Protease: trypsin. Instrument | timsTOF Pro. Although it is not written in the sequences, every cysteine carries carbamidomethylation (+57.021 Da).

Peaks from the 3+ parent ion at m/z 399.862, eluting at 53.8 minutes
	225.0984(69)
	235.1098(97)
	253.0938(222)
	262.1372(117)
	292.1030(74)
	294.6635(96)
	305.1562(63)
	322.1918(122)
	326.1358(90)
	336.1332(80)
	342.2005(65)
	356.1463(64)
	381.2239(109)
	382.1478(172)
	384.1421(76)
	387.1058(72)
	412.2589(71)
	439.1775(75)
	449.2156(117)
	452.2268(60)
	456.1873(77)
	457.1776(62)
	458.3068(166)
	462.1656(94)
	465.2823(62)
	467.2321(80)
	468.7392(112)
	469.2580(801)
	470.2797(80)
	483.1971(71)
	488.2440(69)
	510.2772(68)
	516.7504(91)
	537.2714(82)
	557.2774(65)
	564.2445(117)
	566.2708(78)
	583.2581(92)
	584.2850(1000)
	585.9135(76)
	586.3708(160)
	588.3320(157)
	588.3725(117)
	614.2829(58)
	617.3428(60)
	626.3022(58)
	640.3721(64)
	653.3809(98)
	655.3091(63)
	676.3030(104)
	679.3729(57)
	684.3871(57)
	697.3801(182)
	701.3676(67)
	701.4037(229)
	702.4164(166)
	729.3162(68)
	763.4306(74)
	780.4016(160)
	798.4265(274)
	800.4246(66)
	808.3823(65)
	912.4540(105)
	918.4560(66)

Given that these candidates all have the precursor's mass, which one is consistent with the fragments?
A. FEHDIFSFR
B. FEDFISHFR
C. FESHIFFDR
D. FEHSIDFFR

FEHSIDFFR, listed as D. How many b and y ions does each candidate match? 1 for A, 1 for B, 3 for C and 6 for D.

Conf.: 95%
Labelled peaks: 262.14 is y6+++ | 305.16 is y2-NH3 | 322.19 is y2 | 452.23 is y3-NH3 | 469.26 is y3 | 483.20 is b4-H2O | 516.75 is y8-H2O++ | 566.27 is y4-H2O | 584.29 is y4 | 614.28 is b5 | 697.38 is y5 | 729.32 is b6